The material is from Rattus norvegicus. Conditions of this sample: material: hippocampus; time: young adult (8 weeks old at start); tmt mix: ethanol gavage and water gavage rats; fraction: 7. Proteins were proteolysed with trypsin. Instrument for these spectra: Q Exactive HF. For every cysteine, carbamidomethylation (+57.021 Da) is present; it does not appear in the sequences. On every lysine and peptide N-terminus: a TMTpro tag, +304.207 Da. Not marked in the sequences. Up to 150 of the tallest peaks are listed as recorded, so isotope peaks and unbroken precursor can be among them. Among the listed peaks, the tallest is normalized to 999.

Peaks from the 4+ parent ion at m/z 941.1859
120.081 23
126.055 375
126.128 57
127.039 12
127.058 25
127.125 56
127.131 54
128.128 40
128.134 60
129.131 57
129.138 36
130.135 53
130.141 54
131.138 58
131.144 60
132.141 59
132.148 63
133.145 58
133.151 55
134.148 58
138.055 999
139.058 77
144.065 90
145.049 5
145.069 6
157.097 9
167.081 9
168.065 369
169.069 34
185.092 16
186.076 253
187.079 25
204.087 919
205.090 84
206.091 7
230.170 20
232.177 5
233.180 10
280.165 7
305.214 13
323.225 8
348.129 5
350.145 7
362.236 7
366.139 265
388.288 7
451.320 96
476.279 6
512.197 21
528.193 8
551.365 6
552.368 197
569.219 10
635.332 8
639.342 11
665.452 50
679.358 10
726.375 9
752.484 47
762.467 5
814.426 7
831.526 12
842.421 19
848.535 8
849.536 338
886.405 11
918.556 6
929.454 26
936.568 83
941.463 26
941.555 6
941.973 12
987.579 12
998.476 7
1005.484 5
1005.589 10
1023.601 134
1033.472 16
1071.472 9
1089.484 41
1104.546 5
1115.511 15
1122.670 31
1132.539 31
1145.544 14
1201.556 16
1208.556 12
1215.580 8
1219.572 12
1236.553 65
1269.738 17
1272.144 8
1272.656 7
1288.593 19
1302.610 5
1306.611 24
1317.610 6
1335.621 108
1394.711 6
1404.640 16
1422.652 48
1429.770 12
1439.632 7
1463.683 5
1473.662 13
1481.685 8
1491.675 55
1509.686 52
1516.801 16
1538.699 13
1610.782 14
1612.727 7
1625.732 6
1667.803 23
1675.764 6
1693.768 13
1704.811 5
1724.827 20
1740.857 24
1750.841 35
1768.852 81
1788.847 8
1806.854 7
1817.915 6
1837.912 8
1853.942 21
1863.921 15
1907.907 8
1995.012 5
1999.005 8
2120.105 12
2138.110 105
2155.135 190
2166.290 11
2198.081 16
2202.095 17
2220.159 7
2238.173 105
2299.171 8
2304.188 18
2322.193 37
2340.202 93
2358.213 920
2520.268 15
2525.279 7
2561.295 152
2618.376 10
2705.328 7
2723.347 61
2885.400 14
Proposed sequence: GN[+1606.5867]YSCFVSSPSITK
Reliability: 90%
Mods: an N-glycan of composition HexNAc4Hex4Fuc1 on N2
Elemental formula: C145[13C]14H255N23[15N]4O73S
Calculated monoisotopic mass: 3760.7143 Da
Precursor mass error: +0.0 ppm
Explained intensity: 77%
Backbone bonds with an ion: 11 of 13
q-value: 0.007
From protein: Contactin-1 (Cntn1, Q63198)
Protein positions: 207-220
Organism: Rattus norvegicus
Residues whose order the peaks leave open: G1-Y3
Fragment assignments:
| m/z | ion |
|---|---|
| 138.055 | HexNAc fragment oxonium |
| 2358.213 | Y1 |
| 204.087 | HexNAc oxonium |
| 168.065 | HexNAc-2H2O oxonium |
| 849.536 | y(5) |
| 366.139 | HexHexNAc oxonium |
| 186.076 | HexNAc-H2O oxonium |
| 552.368 | y(2) |
| 2155.135 | Y0 |
| 2561.295 | Y2 |
| 1023.601 | y(7) |
| 451.320 | y(1) |
| 144.065 | HexNAc fragment oxonium |
| 205.090 | HexNAc oxonium isotope |
| 936.568 | y(6) |
| 139.058 | HexNAc fragment oxonium isotope |
| 132.148 | reporter ion |
| 2723.347 | Y3 |
| 131.144 | reporter ion |
| 128.134 | reporter ion |
| 132.141 | reporter ion |
| 131.138 | reporter ion |
| 134.148 | reporter ion |
| 133.145 | reporter ion |
| 129.131 | reporter ion |
| 126.128 | reporter ion |
| 127.125 | reporter ion |
| 133.151 | reporter ion |
| 127.131 | reporter ion |
| 130.141 | reporter ion |
| 130.135 | reporter ion |
| 665.452 | y(3) |
| 752.484 | y(4) |
| 128.128 | reporter ion |
| 129.138 | reporter ion |
| 169.069 | HexNAc-2H2O oxonium isotope |
| 1122.670 | y(8) |
| 1132.539 | b(7) |
| 187.079 | HexNAc-H2O oxonium isotope |
| 1306.611 | b(9) |
| 120.081 | imm F |
| 512.197 | HexHexNAcFuc oxonium |
| 1288.593 | b(9)-H2O |
| 1269.738 | y(9) |
| 185.092 | int(SP) |
| 1033.472 | b(6) |
| 1516.801 | y(11) |
| 1201.556 | b(8)-H2O |
| 1115.511 | b(7)-NH3 |
| 2885.400 | Y4 |
| 1473.662 | b(11)-NH3 |
| 305.214 | intact tag |
| 1429.770 | y(10) |
| 831.526 | y(5)-H2O |
| 1219.572 | b(8) |
| 886.405 | b(5) |
| 639.342 | b(3) |
| 167.081 | int(SP-H2O) |
| 157.097 | int(SP-CO) |
| 206.091 | HexNAc oxonium 2nd isotope |
| 145.069 | HexNAc fragment oxonium isotope |
| 1005.484 | a(6) |
| 1104.546 | a(7) |